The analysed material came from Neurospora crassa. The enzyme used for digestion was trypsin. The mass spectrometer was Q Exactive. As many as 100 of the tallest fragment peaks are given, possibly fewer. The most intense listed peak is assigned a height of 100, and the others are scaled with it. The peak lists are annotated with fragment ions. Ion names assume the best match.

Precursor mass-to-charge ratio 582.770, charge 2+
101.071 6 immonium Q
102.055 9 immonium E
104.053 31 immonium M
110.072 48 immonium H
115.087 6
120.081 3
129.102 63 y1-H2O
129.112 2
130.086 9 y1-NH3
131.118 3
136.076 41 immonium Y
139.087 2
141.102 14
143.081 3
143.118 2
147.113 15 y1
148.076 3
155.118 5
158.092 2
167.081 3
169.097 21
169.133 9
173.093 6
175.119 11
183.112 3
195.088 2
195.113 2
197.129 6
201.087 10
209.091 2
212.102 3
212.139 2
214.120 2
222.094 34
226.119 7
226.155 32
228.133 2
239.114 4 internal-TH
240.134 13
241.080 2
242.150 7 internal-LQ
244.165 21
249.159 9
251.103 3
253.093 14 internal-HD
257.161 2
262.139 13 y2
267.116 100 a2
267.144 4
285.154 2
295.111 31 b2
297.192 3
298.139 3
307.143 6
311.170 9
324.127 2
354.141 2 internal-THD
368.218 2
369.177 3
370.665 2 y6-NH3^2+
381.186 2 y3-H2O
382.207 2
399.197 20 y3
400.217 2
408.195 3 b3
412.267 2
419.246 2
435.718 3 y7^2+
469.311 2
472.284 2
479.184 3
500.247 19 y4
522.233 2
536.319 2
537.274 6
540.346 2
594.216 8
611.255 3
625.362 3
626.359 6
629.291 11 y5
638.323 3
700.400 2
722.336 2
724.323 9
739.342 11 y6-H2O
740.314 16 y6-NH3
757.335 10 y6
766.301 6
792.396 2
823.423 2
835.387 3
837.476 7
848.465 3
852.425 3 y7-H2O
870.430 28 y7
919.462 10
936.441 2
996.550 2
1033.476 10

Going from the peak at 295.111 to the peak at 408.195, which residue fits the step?
The distance between the peaks is 113.084, which fits the residue mass of leucine or isoleucine (L/I), 113.084.

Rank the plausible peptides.
  MYLQETHDK | 0.99

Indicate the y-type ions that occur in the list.
y1, y2, y3, y4, y5, y6 and y7.

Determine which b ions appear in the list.
b2 and b3.

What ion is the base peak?
Assignment for m/z 267.116: a2, i.e. the first 2 residues (MY), charge 1+, minus CO.

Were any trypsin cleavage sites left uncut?
None.